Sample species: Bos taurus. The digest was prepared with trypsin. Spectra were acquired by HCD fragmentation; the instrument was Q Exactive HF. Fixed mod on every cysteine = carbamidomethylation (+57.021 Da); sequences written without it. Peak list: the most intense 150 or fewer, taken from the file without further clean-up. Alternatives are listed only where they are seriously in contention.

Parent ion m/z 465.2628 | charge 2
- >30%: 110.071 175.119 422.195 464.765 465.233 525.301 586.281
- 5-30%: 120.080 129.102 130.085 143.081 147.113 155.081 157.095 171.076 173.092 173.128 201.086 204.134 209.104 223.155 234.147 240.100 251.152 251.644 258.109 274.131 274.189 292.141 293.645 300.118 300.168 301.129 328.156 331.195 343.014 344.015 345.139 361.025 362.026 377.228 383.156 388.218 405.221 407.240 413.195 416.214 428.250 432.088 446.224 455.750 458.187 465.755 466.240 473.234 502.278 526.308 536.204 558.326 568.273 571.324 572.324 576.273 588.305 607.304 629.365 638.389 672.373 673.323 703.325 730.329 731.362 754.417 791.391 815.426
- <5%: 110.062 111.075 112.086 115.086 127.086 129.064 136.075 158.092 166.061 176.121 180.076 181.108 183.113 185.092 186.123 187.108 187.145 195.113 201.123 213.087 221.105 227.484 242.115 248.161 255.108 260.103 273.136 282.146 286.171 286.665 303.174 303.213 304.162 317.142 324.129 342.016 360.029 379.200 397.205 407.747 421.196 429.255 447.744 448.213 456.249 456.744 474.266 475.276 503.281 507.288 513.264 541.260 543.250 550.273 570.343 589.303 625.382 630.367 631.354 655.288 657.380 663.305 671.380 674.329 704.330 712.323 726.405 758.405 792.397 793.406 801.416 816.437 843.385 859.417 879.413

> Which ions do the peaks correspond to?
y_1 at 147.113, y_2 at 234.147, y_3 at 331.195, y_4 at 428.250, y_5 at 525.301, y_6 at 638.389, b_2 at 155.081, b_3 at 292.141, b_4 at 405.221, b_5 at 502.278, b_5++ at 251.644, b_6++ at 300.168, y_1-H2O at 129.102, y_1-NH3 at 130.085, y_5-H2O at 507.288, y_7-NH3 at 758.405, b_3-H2O at 274.131, a_2 at 127.086, a_4 at 377.228, prec-NH3++ at 456.744, int PPS at 282.146, int PPPS at 379.200, immonium H at 110.071, immonium H iso1 at 111.075, y_4 iso1 at 429.255, b_5 iso1 at 503.281, y_5 iso1 at 526.308

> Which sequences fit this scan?
GPHLPPPSK (confidence 0.99)

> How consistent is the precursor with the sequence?
Expected m/z 465.2638; deviation -2.2 ppm.

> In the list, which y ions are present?
y1, y2, y3, y4, y5 and y6.

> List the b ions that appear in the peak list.
b2, b3, b4, b5 and b6.